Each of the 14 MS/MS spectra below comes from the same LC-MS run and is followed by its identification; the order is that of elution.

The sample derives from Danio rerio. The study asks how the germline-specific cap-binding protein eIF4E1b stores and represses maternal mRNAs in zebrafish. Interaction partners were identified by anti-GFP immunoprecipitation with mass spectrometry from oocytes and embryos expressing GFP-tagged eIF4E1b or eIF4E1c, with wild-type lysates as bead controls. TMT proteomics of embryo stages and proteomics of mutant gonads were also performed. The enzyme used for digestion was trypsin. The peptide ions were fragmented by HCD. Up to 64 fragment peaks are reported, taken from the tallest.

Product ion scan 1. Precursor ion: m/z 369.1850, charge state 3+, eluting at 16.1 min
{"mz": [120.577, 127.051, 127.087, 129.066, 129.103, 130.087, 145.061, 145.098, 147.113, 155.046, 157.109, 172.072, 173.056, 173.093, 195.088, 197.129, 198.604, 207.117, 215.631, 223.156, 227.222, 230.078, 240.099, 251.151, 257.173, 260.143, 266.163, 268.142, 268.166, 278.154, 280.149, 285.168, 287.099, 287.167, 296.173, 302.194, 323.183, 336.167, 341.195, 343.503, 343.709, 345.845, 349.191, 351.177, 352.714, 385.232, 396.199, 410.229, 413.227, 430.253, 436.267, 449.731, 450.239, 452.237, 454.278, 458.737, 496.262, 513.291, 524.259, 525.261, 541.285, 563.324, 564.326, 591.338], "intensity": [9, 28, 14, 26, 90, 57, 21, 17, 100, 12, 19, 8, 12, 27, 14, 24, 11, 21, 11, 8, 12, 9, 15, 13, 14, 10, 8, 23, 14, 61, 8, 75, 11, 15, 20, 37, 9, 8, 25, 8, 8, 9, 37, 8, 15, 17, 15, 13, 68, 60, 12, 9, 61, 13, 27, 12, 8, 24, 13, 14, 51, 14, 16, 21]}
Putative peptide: DGNDLHIGHK
How sure: very high
Runners-up: none close
Protein match: DnaJ homolog subfamily A member 2 (dnaja2b, Q7ZVS0) | Precursor neutral mass: 1104.533 Da
Peak labels: y1 at 147.113; y1-H2O at 129.103; y1-NH3 at 130.087; y4 at 454.278; y3 at 341.195; a2 at 145.061; y5 at 591.338; y5++ at 296.173; y6++ at 352.714; y7++ at 410.229; b2 at 173.056; y8-NH3++ at 458.737; y4-H2O at 436.267; b2-H2O at 155.046; b3 at 287.099; y3-H2O at 323.183; y2-H2O at 266.163
Probably co-isolated: RQQQLTAMK (3+, m/z 368.54): y2 at 278.154; b2 at 285.168; y3 at 349.191; b3 at 413.227; y4 at 450.239; b4 at 541.285; y5 at 563.324

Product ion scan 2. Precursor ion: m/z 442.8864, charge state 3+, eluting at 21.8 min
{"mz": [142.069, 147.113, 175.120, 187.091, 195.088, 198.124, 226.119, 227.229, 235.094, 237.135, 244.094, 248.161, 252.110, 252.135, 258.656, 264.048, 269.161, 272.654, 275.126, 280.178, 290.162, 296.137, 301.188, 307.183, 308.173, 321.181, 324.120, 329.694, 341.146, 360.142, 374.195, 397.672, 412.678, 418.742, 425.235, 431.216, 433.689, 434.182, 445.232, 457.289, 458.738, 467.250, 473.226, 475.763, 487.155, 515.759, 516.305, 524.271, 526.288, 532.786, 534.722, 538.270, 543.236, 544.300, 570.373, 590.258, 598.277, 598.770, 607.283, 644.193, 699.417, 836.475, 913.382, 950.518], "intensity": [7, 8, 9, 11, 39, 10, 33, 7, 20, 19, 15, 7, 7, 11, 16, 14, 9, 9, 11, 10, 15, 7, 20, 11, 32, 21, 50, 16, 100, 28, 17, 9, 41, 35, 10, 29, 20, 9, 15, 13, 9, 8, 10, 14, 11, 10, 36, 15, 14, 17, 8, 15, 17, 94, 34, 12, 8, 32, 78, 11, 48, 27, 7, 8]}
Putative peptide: LC[+45.9877]NNHEIRPGK
How sure: high
Runners-up: none close
Protein match: Heterogeneous nuclear ribonucleoprotein Q (syncrip, Q6NUZ3) | Precursor neutral mass: 1325.637 Da
Peak labels: y10++ at 607.283; y6 at 699.417; y7++ at 418.742; y5 at 570.373; y10-NH3++ at 598.770; y7 at 836.475; a2 at 235.094; y3 at 301.188; y9++ at 532.786; y9-NH3++ at 524.271; y8++ at 475.763; y4 at 457.289; y1 at 147.113; y8 at 950.518; y10-H2O++ at 598.277; y8-NH3++ at 467.250

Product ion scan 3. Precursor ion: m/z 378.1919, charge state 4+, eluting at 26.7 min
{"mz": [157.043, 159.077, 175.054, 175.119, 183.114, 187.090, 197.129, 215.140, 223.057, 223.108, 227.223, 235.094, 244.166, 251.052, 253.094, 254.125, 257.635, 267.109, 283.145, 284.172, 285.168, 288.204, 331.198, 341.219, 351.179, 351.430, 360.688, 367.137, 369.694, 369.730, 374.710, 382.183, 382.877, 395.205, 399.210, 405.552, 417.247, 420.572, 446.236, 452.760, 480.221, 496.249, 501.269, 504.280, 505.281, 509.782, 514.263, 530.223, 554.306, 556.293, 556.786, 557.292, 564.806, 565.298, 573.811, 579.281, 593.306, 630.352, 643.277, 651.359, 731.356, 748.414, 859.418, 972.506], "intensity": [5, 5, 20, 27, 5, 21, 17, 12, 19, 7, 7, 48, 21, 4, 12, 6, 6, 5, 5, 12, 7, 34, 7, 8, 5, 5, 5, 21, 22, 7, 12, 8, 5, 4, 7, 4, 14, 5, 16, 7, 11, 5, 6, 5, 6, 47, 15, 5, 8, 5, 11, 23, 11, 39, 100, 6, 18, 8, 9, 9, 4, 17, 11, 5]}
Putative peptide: TC[+45.9877]IQNRPPHEIR
How sure: high
Runners-up: none close
Protein match: Uncharacterized protein isoform X1 (si:ch211-154a22.8, A0AC58IEX4) | Precursor neutral mass: 1508.738 Da
Peak labels: y9++ at 573.811; y8++ at 509.782; y9-NH3++ at 565.298; y2 at 288.204; y1 at 175.119; a2 at 223.057; y6 at 748.414; y3 at 417.247; y6++ at 374.710; y9-H2O++ at 564.806; y5 at 651.359; y4 at 554.306; y10++ at 630.352; internal QNR at 399.210; y7++ at 452.760; y8-NH3++ at 501.269; y9+++ at 382.877; internal HE at 267.109; y10+++ at 420.572; b2 at 251.052

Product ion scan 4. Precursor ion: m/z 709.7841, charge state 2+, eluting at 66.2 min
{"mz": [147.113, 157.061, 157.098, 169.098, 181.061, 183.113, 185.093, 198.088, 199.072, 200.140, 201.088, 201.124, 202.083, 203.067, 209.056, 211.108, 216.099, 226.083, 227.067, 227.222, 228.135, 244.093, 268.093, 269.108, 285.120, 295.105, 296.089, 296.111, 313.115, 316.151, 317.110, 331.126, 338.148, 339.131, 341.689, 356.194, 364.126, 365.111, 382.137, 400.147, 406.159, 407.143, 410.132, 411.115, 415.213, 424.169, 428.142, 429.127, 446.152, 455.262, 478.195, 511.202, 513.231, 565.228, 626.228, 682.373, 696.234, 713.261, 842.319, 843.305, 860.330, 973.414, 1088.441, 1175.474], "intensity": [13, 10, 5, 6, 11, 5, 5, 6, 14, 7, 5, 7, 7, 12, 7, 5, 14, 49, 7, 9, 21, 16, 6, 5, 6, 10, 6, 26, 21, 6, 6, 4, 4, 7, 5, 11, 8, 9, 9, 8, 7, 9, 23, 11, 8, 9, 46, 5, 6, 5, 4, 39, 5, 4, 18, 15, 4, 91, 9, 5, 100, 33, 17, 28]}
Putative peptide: ENSDLFSDSQC[+45.9877]K
How sure: high
Runners-up: none close
Protein match: Zinc finger protein 346 (znf346, A2RV29) | Precursor neutral mass: 1417.554 Da
Peak labels: y7 at 860.330; y6 at 713.261; b2-H2O at 226.083; b4-H2O at 428.142; y4 at 511.202; y8 at 973.414; y10 at 1175.474; y2 at 296.111; b3-H2O at 313.115; y5 at 626.228; y9 at 1088.441; b2 at 244.093; a2 at 216.099; y1 at 147.113; internal SD at 203.067; y3-NH3 at 407.143; y7-H2O at 842.319; y3 at 424.169; b2-NH3 at 227.067; y3-H2O at 406.159; internal NS at 202.083; internal SDL at 316.151; b4 at 446.152; internal NSD at 317.110; y7-NH3 at 843.305; b4-NH3 at 429.127; b3 at 331.126; y6-NH3 at 696.234

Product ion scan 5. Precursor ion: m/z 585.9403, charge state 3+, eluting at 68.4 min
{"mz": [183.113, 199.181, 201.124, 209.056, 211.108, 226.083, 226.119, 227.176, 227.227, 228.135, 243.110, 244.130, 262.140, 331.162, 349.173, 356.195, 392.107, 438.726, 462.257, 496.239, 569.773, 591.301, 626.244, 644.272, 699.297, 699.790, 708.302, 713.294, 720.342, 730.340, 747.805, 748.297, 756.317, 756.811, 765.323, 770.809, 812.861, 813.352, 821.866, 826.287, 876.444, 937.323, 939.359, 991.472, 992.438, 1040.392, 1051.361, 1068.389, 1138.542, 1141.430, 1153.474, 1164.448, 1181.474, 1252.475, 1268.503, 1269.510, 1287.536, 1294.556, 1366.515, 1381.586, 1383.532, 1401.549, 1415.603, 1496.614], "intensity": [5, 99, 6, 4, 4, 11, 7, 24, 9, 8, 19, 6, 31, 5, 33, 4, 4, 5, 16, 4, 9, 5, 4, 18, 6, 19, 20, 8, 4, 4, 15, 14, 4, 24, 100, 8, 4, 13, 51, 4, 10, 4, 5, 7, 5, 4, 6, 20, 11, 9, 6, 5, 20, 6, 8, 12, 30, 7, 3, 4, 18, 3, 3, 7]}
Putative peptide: ILNQC[+45.9877]FDREELSDK
How sure: high
Runners-up: none close
Protein match: Unconventional myosin-Ic (myo1cb, A0A286Y9H2) | Precursor neutral mass: 1754.799 Da
Peak labels: y12++ at 765.323; a2 at 199.181; y13++ at 821.866; y3 at 349.173; y2 at 262.140; y10 at 1287.536; b2 at 227.176; y12-NH3++ at 756.811; y11++ at 708.302; internal NQ at 243.110; y11-NH3++ at 699.790; y10++ at 644.272; y4 at 462.257; y13-NH3++ at 813.352; y9 at 1138.542; y7 at 876.444; y9++ at 569.773; internal LN at 228.135; y8 at 991.472; b10 at 1294.556; internal LS at 201.124; y2-H2O at 244.130; y11-H2O++ at 699.297; internal LS-H2O at 183.113; y3-H2O at 331.162; y7++ at 438.726; y5 at 591.301; y13-H2O++ at 812.861; y12-H2O++ at 756.317; y8++ at 496.239; y6 at 720.342; internal NQC[+45.9877] at 392.107; internal LNQ at 356.195; y11 at 1415.603

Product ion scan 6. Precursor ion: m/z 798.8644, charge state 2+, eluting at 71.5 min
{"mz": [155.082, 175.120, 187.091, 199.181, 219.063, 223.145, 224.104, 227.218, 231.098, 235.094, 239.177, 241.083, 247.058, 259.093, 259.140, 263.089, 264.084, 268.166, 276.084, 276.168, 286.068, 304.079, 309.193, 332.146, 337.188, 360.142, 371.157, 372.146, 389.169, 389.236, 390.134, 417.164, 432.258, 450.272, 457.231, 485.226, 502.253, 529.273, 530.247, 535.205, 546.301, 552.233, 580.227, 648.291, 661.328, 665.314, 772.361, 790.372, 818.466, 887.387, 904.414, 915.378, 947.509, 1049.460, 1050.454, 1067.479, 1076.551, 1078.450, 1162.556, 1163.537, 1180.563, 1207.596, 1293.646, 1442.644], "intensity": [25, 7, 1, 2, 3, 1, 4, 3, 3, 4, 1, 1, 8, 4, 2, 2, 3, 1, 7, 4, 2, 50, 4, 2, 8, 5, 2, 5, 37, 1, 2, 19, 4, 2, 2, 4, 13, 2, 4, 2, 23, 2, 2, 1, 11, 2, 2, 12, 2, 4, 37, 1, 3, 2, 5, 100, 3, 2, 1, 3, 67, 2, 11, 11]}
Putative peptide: GPC[+45.9877]IIYNEDNGVTR
How sure: high
Runners-up: none close
Protein match: Ribosomal protein L4 (rpl4, Q7ZW95) | Precursor neutral mass: 1595.714 Da
Peak labels: y9 at 1067.479; y10 at 1180.563; b3 at 304.079; y8 at 904.414; a4 at 389.169; b2 at 155.082; y5 at 546.301; b4 at 417.164; a5 at 502.253; y7 at 790.372; y11 at 1293.646; y12 at 1442.644; y6 at 661.328; internal PC[+45.9877] at 247.058; y1 at 175.120; a3 at 276.084; internal PC[+45.9877]I at 360.142; y9-NH3 at 1050.454; internal C[+45.9877]I-CO at 235.094; y8-NH3 at 887.387; b5 at 530.247; y2 at 276.168; y4 at 432.258; internal PC[+45.9877]-CO at 219.063; y10-NH3 at 1163.537; internal C[+45.9877]I at 263.089; y9-H2O at 1049.460; y5-NH3 at 529.273; y2-NH3 at 259.140; y7-H2O at 772.361; b3-H2O at 286.068; y10-H2O at 1162.556

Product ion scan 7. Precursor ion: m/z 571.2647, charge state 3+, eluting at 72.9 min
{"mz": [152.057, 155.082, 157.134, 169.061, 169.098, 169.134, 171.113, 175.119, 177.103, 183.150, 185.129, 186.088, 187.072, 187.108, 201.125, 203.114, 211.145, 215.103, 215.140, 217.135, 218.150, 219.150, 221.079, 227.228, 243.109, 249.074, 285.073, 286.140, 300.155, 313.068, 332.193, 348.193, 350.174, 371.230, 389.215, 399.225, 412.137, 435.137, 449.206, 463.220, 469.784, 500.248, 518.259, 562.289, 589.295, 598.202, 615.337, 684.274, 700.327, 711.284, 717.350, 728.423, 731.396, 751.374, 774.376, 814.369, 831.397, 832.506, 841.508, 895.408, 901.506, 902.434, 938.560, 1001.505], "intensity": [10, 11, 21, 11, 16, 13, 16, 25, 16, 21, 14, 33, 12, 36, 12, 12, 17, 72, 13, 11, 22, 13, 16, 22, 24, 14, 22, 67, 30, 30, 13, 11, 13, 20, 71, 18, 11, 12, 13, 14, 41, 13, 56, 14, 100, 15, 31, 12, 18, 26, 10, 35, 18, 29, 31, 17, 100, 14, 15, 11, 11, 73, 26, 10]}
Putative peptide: VDAIYC[+45.9877]VAGGQAEGNAK
How sure: high
Runners-up: none close
Protein match: Dihydropteridine reductase (qdprb.2, A0A2R8PY37) | Precursor neutral mass: 1710.772 Da
Peak labels: y6 at 589.295; y9 at 831.397; y10 at 902.434; b2 at 215.103; y4 at 389.215; b3 at 286.140; y5 at 518.259; a2 at 187.108; internal GQ at 186.088; y8 at 774.376; internal YC[+45.9877] at 313.068; internal DAI at 300.155; b6 at 711.284; internal GGQ at 243.109; y2 at 218.150; internal YC[+45.9877]-CO at 285.073; internal AI-CO at 157.134; a4 at 371.230; b4 at 399.225; y7-NH3 at 700.327; y9-NH3 at 814.369; internal VA at 171.113; internal C[+45.9877]V-CO at 221.079; internal C[+45.9877]V at 249.074; internal DAIY at 463.220; b5 at 562.289; internal AI at 185.129; y7-H2O++ at 350.174; y5-H2O at 500.248; y3 at 332.193; y2-NH3 at 201.125; internal DA at 187.072; internal AIY at 348.193; internal YC[+45.9877]V at 412.137; y11 at 1001.505; y7 at 717.350

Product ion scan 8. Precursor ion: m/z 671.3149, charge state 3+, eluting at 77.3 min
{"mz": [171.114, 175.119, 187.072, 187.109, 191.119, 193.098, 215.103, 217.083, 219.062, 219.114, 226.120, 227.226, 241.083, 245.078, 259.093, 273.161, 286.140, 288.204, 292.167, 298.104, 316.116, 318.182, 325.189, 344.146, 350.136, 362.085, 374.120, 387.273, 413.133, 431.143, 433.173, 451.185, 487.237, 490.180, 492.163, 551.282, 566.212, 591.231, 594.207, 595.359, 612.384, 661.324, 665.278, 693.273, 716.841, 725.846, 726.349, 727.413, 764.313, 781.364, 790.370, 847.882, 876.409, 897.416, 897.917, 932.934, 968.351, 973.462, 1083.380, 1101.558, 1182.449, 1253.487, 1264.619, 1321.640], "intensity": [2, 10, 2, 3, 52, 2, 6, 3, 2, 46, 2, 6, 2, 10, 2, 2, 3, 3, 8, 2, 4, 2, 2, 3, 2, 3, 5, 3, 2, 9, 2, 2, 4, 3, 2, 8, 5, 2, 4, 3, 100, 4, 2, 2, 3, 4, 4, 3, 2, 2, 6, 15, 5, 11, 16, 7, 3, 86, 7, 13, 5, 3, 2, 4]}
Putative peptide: FAVDEEGYKPC[+45.9877]DPQVIR
How sure: high
Runners-up: none close
Protein match: Spectrin beta chain (sptbn1, A0AB13A3L2) | Precursor neutral mass: 2010.923 Da
Peak labels: y5 at 612.384; y8 at 973.462; a2 at 191.119; b2 at 219.114; y15++ iso1 at 897.917; y14++ at 847.882; y9 at 1101.558; y15++ at 897.416; internal DE at 245.078; y1 at 175.119; internal DEEG at 431.143; y9++ at 551.282; internal YK at 292.167; y16++ at 932.934; y13++ at 790.370; internal VD at 215.103; y7 at 876.409; internal DEE at 374.120; y11++ at 661.324; y12++ iso1 at 726.349; y12++ at 725.846; y11 at 1321.640; y8++ at 487.237; internal EEG at 316.116; internal DE-CO at 217.083; internal VD-CO at 187.109; internal VDE at 344.146; internal PC[+45.9877]D at 362.085; y5-NH3 at 595.359; internal AVD at 286.140; y12-H2O++ at 716.841; y6 at 727.413; y2 at 288.204; y3 at 387.273; internal KPC[+45.9877]D at 490.180; internal EE-H2O at 241.083; y10 at 1264.619; internal PQ at 226.120; internal PQV at 325.189; internal EG at 187.072; internal EE at 259.093; y13-H2O++ at 781.364; internal AV at 171.114; internal EGY at 350.136; b3 at 318.182; internal EEG-H2O at 298.104

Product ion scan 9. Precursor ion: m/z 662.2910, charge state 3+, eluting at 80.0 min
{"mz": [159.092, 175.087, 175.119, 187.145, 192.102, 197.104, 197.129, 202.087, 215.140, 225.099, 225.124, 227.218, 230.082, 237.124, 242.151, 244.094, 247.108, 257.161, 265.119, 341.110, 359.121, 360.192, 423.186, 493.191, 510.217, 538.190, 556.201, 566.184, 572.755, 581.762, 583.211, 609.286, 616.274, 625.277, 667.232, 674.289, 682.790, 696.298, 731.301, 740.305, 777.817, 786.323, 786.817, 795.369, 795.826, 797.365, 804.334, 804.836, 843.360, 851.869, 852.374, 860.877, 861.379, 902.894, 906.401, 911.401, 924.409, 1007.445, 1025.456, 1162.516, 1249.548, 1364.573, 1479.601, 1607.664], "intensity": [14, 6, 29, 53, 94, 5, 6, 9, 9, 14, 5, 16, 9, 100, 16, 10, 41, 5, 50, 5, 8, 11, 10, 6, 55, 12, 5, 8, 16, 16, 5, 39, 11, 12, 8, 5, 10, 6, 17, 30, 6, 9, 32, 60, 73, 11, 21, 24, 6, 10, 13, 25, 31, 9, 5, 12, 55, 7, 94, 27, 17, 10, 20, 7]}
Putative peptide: YTIQDDSHTEWVSC[+45.9877]VR
How sure: high
Runners-up: none close
Protein match: Small ribosomal subunit protein RACK1 (gnb2l1, O42248) | Precursor neutral mass: 1983.851 Da
Peak labels: a2 at 237.124; y8 at 1025.456; y13-NH3++ at 795.826; y6 at 795.369; y7 at 924.409; y4 at 510.217; internal TI-CO at 187.145; b2 at 265.119; b2-H2O at 247.108; y5 at 609.286; y14++ iso1 at 861.379; y12++ at 740.305; y1 at 175.119; y9 at 1162.516; y14++ at 860.877; y13++ iso1 at 804.836; y13++ at 804.334; y12 at 1479.601; y10 at 1249.548; y12-H2O++ at 731.301; y9-H2O++ at 572.755; internal IQ at 242.151; y9++ at 581.762; internal SH at 225.099; immonium W at 159.092; y14-H2O++ iso1 at 852.374; y10++ at 625.277; y15++ at 911.401; y10-H2O++ at 616.274; b3-H2O at 360.192; y11++ at 682.790; y3 at 423.186; y14-H2O++ at 851.869; y11 at 1364.573; internal QD at 244.094; internal TI at 215.140; y15-NH3++ at 902.894; internal QDD at 359.121; y8-H2O at 1007.445; y13 at 1607.664; y4-NH3 at 493.191; internal TI-H2O at 197.129; y7-H2O at 906.401; internal SH-CO at 197.104; y2-NH3 at 257.161

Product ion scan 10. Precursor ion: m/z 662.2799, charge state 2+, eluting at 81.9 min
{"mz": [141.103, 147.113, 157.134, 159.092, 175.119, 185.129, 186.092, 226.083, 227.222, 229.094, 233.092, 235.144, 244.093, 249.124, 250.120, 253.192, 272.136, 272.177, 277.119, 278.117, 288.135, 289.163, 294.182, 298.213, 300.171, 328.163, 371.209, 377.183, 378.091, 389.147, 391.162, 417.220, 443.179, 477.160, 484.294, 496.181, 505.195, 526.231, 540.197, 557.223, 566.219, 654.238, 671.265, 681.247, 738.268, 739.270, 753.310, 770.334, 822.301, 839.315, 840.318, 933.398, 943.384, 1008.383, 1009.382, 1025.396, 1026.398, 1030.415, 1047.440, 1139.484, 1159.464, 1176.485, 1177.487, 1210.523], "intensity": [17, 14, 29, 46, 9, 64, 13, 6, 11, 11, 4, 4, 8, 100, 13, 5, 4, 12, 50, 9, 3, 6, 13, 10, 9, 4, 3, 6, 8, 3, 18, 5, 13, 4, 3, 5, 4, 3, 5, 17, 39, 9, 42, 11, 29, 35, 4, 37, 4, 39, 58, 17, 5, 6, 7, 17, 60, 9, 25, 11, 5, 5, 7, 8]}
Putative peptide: FENYVNNC[+45.9877]FK
How sure: high
Runners-up: none close
Protein match: Nucleophosmin (npm1a, E7FCU0) | Precursor neutral mass: 1322.545 Da
Peak labels: a2 at 249.124; b2 at 277.119; y5 at 671.265; y6 at 770.334; y8 at 1047.440; b3 at 391.162; y4 at 557.223; y7 at 933.398; y1 at 147.113; y2 at 294.182; y3 at 443.179; y5-NH3 at 654.238; y8-NH3 at 1030.415; internal NNC[+45.9877] at 378.091; y9 iso1 at 1177.487; internal NYV at 377.183; y4-NH3 at 540.197; y9-NH3 at 1159.464; y9 at 1176.485; y6-NH3 at 753.310; internal VNNC[+45.9877] at 477.160; internal VNN at 328.163

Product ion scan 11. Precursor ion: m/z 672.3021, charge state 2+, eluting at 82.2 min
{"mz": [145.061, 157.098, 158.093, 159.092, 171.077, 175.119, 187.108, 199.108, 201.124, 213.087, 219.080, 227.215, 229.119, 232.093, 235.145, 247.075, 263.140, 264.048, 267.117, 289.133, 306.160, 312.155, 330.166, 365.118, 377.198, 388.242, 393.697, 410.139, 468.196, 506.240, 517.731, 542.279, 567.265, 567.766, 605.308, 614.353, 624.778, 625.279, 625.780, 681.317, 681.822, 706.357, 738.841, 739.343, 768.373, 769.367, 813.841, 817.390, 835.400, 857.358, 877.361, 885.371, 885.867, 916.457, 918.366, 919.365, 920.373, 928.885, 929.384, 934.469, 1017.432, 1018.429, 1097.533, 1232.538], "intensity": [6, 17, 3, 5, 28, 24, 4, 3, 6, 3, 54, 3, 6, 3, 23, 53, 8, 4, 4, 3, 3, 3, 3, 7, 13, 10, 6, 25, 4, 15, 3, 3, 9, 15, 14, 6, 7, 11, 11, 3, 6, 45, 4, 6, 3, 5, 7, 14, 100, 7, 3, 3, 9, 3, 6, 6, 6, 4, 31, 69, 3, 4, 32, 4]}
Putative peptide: DMYVETVEAMR
How sure: very high
Runners-up: none close
Protein match: Myosin-9 isoform X1 (myh9b, A0AC58J082) | Precursor neutral mass: 1342.590 Da
Peak labels: y7 at 835.400; y8 at 934.469; a2 at 219.080; b2 at 247.075; y6 at 706.357; y9 at 1097.533; b3 at 410.139; y1 at 175.119; internal YV-CO at 235.145; y4 at 506.240; y5 at 605.308; y7-H2O at 817.390; y3 at 377.198; internal YV at 263.140; internal TV at 201.124; internal VE at 229.119; y1-NH3 at 158.093; internal VET at 330.166; y2-NH3 at 289.133; y2 at 306.160; internal VET-H2O at 312.155; y8-H2O at 916.457

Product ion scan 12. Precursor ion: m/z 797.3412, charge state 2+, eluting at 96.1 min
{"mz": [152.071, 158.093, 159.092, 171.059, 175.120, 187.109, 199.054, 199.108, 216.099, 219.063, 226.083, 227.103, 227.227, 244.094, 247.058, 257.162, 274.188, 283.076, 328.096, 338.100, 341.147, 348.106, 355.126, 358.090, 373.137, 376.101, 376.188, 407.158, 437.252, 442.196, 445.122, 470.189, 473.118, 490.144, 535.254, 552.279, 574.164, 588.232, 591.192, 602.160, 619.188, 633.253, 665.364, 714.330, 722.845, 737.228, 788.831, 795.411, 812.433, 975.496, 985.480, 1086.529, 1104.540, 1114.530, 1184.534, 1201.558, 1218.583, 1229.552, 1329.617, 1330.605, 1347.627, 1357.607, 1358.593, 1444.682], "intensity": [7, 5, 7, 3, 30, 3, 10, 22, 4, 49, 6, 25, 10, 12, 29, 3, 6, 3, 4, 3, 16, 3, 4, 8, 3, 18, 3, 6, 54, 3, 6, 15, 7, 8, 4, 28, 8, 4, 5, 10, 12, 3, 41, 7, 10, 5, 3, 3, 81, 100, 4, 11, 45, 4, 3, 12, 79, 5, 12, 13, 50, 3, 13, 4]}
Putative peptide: C[+45.9877]PENEYFLDYVR
How sure: high
Runners-up: none close
Protein match: Unconventional myosin-Ic (myo1cb, A0A286Y9H2) | Precursor neutral mass: 1592.668 Da
Peak labels: y7 at 975.496; y6 at 812.433; y9 at 1218.583; y3 at 437.252; y10 at 1347.627; a2 at 219.063; y8 at 1104.540; y5 at 665.364; y1 at 175.120; b2 at 247.058; y4 at 552.279; internal PE at 227.103; internal PE-CO at 199.108; b3 at 376.101; internal PEN at 341.147; internal PENE at 470.189; y10-NH3 at 1330.605; internal EN at 244.094; y9-NH3 at 1201.558; b5 at 619.188; y10-H2O at 1329.617; y8-H2O at 1086.529; y11++ at 722.845; b5-NH3 at 602.160; b3-H2O at 358.090; b4 at 490.144; y11-NH3++ at 714.330; b4-NH3 at 473.118; y2 at 274.188; internal EN-H2O at 226.083; internal NEY at 407.158; y1-NH3 at 158.093; a5 at 591.192; y4-NH3 at 535.254; internal ENE-H2O at 355.126; y11 at 1444.682; internal EN-CO at 216.099; internal ENE at 373.137; prec-NH3++ at 788.831; y2-NH3 at 257.162; internal PENEY at 633.253; y6-NH3 at 795.411; internal FLD at 376.188; a3 at 348.106

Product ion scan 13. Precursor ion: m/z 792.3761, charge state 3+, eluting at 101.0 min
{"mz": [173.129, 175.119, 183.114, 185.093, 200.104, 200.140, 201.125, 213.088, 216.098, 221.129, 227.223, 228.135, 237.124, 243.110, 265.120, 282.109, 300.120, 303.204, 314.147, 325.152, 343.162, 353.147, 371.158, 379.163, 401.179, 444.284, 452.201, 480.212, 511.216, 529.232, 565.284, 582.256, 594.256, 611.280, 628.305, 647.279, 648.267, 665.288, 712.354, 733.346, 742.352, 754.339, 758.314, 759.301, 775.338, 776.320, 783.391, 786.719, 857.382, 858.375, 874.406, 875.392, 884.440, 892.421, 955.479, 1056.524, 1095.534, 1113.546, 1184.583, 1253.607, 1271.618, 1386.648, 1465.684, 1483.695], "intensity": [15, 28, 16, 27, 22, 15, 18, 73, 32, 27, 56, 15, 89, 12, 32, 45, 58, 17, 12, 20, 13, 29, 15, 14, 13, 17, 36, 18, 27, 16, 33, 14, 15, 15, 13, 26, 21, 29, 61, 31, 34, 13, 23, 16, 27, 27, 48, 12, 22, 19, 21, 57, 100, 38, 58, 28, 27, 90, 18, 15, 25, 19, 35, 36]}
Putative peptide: TYNTNAQVPDSAGTATAFLC[+45.9877]GVK
How sure: high
Runners-up: none close
Protein match: Alkaline phosphatase (alpl, F1Q5B5) | Precursor neutral mass: 2374.106 Da
Peak labels: y8 at 884.440; y11 at 1113.546; a2 at 237.124; internal PD at 213.088; y6 at 712.354; internal PDS at 300.120; y9 at 955.479; b8-NH3 at 875.392; y7 at 783.391; internal PDS-H2O at 282.109; b8 at 892.421; y4 at 452.201; y15 at 1483.695; y15-H2O at 1465.684; y15++ at 742.352; y5 at 565.284; internal NT at 216.098; b2 at 265.120; y15-H2O++ at 733.346; b6 at 665.288; y10 at 1056.524; b7-NH3 at 776.320; y11-H2O at 1095.534; b7-H2O at 775.338; internal PD-CO at 185.093; b6-H2O at 647.279; y13 at 1271.618; internal AQ at 200.104; b6-NH3 at 648.267; b8-H2O at 874.406; y14 at 1386.648; y12 at 1184.583; b4 at 480.212; y3 at 303.204; b5 at 594.256; internal QV-CO at 200.140; y13-H2O at 1253.607; internal PDSA at 371.158; internal QV at 228.135; b3 at 379.163; internal NTNA at 401.179; internal NAQ at 314.147

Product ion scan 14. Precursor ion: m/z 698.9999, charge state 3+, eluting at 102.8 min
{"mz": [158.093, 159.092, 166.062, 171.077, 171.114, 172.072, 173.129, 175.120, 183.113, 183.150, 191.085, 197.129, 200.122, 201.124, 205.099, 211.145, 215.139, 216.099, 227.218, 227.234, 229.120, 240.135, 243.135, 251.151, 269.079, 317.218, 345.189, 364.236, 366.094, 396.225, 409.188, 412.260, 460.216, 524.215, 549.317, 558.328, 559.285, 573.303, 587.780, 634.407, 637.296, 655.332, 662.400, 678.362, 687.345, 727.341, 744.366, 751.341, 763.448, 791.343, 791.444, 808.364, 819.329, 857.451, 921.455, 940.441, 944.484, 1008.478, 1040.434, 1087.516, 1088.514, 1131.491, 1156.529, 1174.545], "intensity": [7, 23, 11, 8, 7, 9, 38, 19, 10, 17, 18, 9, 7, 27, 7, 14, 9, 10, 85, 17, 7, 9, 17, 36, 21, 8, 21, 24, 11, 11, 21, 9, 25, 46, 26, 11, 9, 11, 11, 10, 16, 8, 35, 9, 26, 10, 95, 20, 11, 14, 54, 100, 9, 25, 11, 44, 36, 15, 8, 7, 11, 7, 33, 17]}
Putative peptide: IHLGQLEC[+45.9877]FSLGNLDSM[+15.9949]R
How sure: high
Runners-up: none close
Protein match: GDP-mannose 4,6 dehydratase (gmds, F1QPT3) | Precursor neutral mass: 2093.978 Da
Peak labels: y7 at 808.364; y7-CH4SO at 744.366; b7 at 791.444; y4 at 524.215; b8 at 940.441; internal SL-CO at 173.129; b2 at 251.151; y9-CH4SO at 944.484; b6 at 662.400; b10-H2O at 1156.529; internal SL at 201.124; b5 at 549.317; y6-CH4SO at 687.345; y8-CH4SO at 857.451; y4-CH4SO at 460.216; b3 at 364.236; y3 at 409.188; y3-CH4SO at 345.189; y6 at 751.341; y1 at 175.120; internal LE at 243.135; b10 at 1174.545; y5 at 637.296; y9 at 1008.478; y7-NH3 at 791.343; b10++ at 587.780; b7++ at 396.225; a7 at 763.448; y8 at 921.455; y5-CH4SO at 573.303; internal SL-H2O at 183.113; a6 at 634.407; internal LGQL at 412.260; internal GN at 172.072; internal LE-CO at 215.139; y1-NH3 at 158.093; internal LD at 229.120; b9 at 1087.516; internal LG at 171.114; y3++ at 205.099